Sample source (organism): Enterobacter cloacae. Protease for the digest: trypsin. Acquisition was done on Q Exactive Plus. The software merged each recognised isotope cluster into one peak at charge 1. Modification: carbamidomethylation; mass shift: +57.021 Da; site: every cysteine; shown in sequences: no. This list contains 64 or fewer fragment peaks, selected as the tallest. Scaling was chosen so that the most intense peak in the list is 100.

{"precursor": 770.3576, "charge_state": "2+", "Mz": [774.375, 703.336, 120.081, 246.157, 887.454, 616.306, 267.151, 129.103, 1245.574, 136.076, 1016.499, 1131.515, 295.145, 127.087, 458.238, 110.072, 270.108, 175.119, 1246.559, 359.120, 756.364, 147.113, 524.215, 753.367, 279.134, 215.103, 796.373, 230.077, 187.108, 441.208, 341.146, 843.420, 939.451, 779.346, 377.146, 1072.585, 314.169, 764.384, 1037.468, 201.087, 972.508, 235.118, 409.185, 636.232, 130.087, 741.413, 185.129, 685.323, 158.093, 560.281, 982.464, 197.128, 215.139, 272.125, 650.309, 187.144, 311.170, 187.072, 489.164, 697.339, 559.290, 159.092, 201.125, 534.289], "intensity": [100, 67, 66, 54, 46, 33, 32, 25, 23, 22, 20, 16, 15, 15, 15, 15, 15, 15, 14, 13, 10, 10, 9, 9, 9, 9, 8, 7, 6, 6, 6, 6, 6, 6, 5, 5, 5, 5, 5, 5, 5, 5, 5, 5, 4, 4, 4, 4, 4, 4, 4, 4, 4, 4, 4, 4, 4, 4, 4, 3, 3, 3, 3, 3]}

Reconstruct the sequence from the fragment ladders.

Charge 2+ and m/z 770.3576 put the neutral mass of the precursor at 1538.701 Da.

The y series is read from the C-terminus and starts from water plus a proton (19.018):
y1 175.119: +156.101 = R
y2 246.157: +71.038 = A
y4 458.238: +212.081 = possibly D + P (order not shown)
y5 559.290: +101.052 = T
y6 616.306: +57.016 = G
y7 703.336: +87.030 = S
y8 774.375: +71.039 = A
y9 887.454: +113.079 = L/I
y10 1016.499: +129.045 = E
y11 1131.515: +115.016 = D
y12 1245.574: +114.059 = N
What is left from the last y ion to MH+: 294.13 = a mass that would fit F + F

Stepping through the b ions from the N-terminus, beginning from a proton (1.007):
b2 295.145: +294.138 = a mass that would fit F + F
b3 409.185: +114.040 = N
b4 524.215: +115.030 = D

The steps fix [gap 294.138]NDELASGT[gap 212.081]AR, where a mass stands for residues that they leave open. Each L may be isoleucine.

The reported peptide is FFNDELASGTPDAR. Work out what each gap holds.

294.138 = FF (calculated 294.137)
212.081 = PD (calculated 212.080)
Its calculated mass is 1538.700 Da, and the precursor gives 1538.701.

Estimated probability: 0.99
Peak assignments: 774.375 [y8]; 703.336 [y7]; 120.081 [immonium F]; 246.157 [y2]; 887.454 [y9]; 616.306 [y6]; 267.151 [a2]; 1245.574 [y12]; 1016.499 [y10]; 1131.515 [y11]; 295.145 [b2]; 458.238 [y4]; 175.119 [y1]; 359.120 [NDE internal]; 756.364 [y8-H2O]; 524.215 [b4]; 230.077 [ND internal]; 441.208 [y4-NH3]; 377.146 [FND internal]; 314.169 [ELA internal]; 409.185 [b3]; 636.232 [b5-NH3]; 185.129 [LA internal]; 685.323 [y7-H2O]; 158.093 [y1-NH3]; 187.072 [DA internal]; 559.290 [y5]